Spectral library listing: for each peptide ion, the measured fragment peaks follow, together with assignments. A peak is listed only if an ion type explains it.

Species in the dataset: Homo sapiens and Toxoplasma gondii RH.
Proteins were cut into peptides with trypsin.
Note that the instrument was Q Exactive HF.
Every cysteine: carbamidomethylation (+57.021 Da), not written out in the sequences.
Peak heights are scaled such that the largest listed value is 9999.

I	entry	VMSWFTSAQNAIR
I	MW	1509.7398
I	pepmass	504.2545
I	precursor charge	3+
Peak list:
120.081	2171 = imm(F)
159.092	966 = imm(W)
175.119	2817 = y1
203.121	949 = a2
231.116	706 = b2
271.179	490 = y2-17
288.203	790 = y2
456.257	500 = y4-17
473.284	3136 = y4
584.319	2715 = y5-17
601.344	4786 = y5
672.379	6422 = y6
759.414	9999 = y7
860.467	2647 = y8
Probability correct: 99%

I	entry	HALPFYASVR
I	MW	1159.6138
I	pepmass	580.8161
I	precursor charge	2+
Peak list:
110.072	281 = imm(H)
120.081	172 = imm(F)
136.076	193 = imm(Y)
175.120	397 = y1
181.109	197 = a2
209.104	778 = b2
304.177	1167 = b3-18
322.189	300 = b3
595.321	249 = y5
742.388	422 = y6
822.422	258 = y7-17
839.443	9999 = y7
952.525	5898 = y8
1023.562	3515 = y9
Probability correct: 99%

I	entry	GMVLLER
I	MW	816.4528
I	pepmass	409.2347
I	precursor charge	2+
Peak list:
161.075	807 = a2
175.119	1535 = y1
189.070	568 = b2
287.136	380 = y2-17
304.163	548 = y2
417.246	3559 = y3
530.332	9999 = y4
629.400	9970 = y5
Probability correct: 99%